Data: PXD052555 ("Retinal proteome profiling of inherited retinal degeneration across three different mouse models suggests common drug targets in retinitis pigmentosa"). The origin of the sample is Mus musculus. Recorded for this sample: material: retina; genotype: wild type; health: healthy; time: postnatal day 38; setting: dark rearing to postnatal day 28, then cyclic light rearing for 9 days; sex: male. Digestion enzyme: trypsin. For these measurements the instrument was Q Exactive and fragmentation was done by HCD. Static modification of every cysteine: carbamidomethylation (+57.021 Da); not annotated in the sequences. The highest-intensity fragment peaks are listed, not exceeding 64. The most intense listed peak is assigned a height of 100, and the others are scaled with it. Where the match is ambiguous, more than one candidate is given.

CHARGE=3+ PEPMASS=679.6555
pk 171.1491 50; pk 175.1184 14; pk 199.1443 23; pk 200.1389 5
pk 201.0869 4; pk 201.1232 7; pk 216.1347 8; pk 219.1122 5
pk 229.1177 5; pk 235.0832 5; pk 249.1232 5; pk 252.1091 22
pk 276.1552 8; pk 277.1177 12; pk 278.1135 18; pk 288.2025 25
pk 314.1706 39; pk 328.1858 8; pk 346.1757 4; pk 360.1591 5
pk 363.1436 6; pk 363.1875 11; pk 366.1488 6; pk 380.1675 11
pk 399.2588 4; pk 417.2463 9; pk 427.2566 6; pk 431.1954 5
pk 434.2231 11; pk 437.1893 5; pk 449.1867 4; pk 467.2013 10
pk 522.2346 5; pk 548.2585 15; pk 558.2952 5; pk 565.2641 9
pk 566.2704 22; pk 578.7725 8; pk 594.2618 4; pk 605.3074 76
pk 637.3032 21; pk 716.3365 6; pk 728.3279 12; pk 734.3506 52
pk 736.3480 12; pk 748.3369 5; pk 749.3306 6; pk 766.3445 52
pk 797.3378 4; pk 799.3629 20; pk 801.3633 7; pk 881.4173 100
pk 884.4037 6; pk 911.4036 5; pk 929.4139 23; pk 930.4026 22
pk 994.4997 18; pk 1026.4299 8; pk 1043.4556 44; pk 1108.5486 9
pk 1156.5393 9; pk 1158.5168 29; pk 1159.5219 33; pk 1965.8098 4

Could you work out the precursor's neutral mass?
Computed: 2035.945 Da. Method: (m/z − 1.00728) × 3.

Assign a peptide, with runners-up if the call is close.
  NHQSVAEYNIFEGMELR	0.99

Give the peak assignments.
881.42 y7, 605.31 y5, 766.34 b7, 734.35 y6, 1043.46 b9, 288.20 y2, 929.41 b8, 252.11 b2, 566.27 b5, 637.30 b6, 278.11 int YN, 994.50 y8, 548.26 b5-H2O, 175.12 y1, 736.35 y12++, 277.12 int FE, 380.17 b3, 467.20 b4, 1156.54 b10, 1108.55 y9, 417.25 y3, 578.77 b10++, 1026.43 b9-NH3, 363.14 b3-NH3, 749.33 b7-NH3, 716.34 y6-H2O, 235.08 b2-NH3, 431.20 int GMEL, 249.12 int FE-CO, 522.23 b9++, 748.34 b7-H2O, 911.40 b8-H2O, 449.19 b4-H2O, 201.09 int AE
Probable second peptide in the scan: VVDLMAYMASKE [z=2] - 199.14 b2, 276.16 y2, 314.17 b3, 363.19 y3, 427.26 b4, 434.22 y4, 558.30 b5, 565.26 y5, 728.33 y6, 799.36 y7, 930.40 y8, 1158.52 y10